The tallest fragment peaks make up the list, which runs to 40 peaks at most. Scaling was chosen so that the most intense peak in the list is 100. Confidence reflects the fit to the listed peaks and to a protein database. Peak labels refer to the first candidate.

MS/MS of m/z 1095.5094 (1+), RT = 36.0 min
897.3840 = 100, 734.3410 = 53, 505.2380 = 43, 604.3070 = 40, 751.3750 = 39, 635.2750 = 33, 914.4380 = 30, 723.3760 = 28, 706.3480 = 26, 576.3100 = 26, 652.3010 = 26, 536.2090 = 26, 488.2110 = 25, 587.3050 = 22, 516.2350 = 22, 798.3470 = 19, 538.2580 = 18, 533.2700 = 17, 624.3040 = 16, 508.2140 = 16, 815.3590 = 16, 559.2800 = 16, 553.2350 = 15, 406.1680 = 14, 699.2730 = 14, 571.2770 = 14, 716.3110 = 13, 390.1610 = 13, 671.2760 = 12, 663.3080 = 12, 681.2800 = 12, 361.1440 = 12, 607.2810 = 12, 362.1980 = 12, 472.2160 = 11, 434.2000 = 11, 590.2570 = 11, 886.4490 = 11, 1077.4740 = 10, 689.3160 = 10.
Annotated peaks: 533.27 -> b5, 604.31 -> b6, 751.38 -> b7, 914.44 -> b8, 576.31 -> a6, 723.38 -> a7, 886.45 -> a8, 406.17 -> int(YNGA), 434.20 -> int(VYNG)
Leading candidate: VVYNGAFYY (0.99)
Molecular formula: C55H70N10O14
Error: -4.7 ppm
Share of listed intensity explained: 25%
Backbone bonds with an ion: 4 of 8
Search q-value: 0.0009
From protein: Olfactomedin-like protein 2B (OLFML2B, Q68BL8)
Position in protein: 569-577
Taxon: Homo sapiens

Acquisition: Sample: Homo sapiens. Conditions of this sample: material: pleural effusion cells; clinical group: epithelioid malignant pleural mesothelioma; extract: HLA class I peptides (W6/32 immunoprecipitation). Digestion enzyme: none used. Analysis was carried out on Bruker Daltonics timsTOF series.